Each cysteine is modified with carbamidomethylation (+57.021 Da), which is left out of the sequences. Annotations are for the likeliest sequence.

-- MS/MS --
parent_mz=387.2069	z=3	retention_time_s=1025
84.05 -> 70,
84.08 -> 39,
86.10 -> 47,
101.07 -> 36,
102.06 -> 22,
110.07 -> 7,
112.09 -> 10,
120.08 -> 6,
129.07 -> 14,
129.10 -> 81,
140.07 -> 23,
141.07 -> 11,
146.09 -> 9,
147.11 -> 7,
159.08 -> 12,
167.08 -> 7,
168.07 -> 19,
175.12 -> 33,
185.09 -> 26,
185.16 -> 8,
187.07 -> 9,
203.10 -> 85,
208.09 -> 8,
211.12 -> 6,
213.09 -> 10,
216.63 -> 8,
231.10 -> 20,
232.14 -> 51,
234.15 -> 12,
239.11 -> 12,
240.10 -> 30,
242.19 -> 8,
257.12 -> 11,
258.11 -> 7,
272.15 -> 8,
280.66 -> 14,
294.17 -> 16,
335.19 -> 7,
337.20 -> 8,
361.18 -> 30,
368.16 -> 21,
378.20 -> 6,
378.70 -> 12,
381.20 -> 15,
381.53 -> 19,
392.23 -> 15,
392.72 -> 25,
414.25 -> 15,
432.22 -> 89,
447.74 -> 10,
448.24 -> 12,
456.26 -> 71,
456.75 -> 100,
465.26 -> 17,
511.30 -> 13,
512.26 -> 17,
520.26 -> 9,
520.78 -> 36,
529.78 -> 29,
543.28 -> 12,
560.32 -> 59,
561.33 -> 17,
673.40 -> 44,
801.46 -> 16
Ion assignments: 175.12 -> y1 | 232.14 -> y2 | 361.18 -> y3 | 432.22 -> y4 | 560.32 -> y5 | 280.66 -> y5²⁺ | 673.40 -> y6 | 337.20 -> y6²⁺ | 801.46 -> y7 | 465.26 -> y8²⁺ | 529.78 -> y9²⁺ | 231.10 -> b2 | 272.15 -> y5-NH3²⁺ | 392.23 -> y7-H2O²⁺ | 392.72 -> y7-NH3²⁺ | 456.26 -> y8-H2O²⁺ | 456.75 -> y8-NH3²⁺ | 520.78 -> y9-H2O²⁺ | 213.09 -> b2-H2O | 203.10 -> a2 | 381.53 -> precursor-NH3³⁺ | 159.08 -> internal EG-CO | 187.07 -> internal EG | 240.10 -> internal EQ-H2O | 242.19 -> internal LK | 257.12 -> internal QQ | 258.11 -> internal EQ | 84.05 -> Imm-E-H2O | 84.08 -> Imm-K-NH3 | 86.10 -> Imm-L/I | 101.07 -> Imm-Q | 102.06 -> Imm-E | 112.09 -> Imm-R-NH3
Top hit: TEQQLKAEGR (99%)
Modifications: none
Monoisotopic mass: 1158.5993 Da
Error: -0.4 ppm
Bonds covered: 9 of 9
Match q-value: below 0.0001
Measured neutral mass: 1158.599 Da
Order not shown by the fragments: none

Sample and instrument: The origin of the sample is Burkholderia sp. H5.7(2011). Proteolysis was carried out with trypsin. The instrument in this experiment was Q Exactive.